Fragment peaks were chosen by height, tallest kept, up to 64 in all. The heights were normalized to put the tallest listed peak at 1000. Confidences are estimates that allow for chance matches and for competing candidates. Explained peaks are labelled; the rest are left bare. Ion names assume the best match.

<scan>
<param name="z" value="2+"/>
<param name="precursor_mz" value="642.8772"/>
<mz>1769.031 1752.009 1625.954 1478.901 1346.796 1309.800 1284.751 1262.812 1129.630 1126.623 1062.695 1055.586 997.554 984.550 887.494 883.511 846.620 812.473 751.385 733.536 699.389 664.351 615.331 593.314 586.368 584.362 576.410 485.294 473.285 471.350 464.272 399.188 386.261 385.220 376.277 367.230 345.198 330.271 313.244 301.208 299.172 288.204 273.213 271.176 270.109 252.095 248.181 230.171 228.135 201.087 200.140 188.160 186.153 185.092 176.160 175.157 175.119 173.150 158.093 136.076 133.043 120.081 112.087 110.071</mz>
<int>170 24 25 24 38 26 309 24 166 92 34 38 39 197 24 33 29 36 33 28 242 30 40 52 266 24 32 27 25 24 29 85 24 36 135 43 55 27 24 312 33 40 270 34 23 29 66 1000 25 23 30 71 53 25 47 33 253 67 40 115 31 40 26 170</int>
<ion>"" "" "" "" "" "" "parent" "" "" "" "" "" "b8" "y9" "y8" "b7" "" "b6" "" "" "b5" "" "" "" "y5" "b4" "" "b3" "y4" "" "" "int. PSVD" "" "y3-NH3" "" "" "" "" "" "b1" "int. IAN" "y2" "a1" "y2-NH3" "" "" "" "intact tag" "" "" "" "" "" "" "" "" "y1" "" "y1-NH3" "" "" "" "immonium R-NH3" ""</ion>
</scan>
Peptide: [TMT6plex]-APSVDIANIR (confidence 99%)
Calculated monoisotopic mass: 1283.7400 Da; Intensity explained: 61%; Cleavages seen: 9 of 9; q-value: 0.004; Measured neutral mass: 1283.740 Da; Cleavage: one end was not made by the enzyme; Order not fixed by the main ion series: none

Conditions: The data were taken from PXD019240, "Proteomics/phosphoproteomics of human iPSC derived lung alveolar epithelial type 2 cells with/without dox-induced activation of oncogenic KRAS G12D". Species sampled: Homo sapiens. The sample: strain: iPSC line with NKX2-1 GFP and SFTPC tdTomato reporters; material: iPSC-derived alveolar epithelial type 2 cells; genotype: doxycycline-inducible KRAS G12D in AAVS1; extract: whole proteome; tmt mix: doxycycline vs vehicle. The digestion used trypsin. Which instrument? Q Exactive HF-X. Peaks come from MaxQuant's processed lists, in which most multiply charged fragments are given as 1+.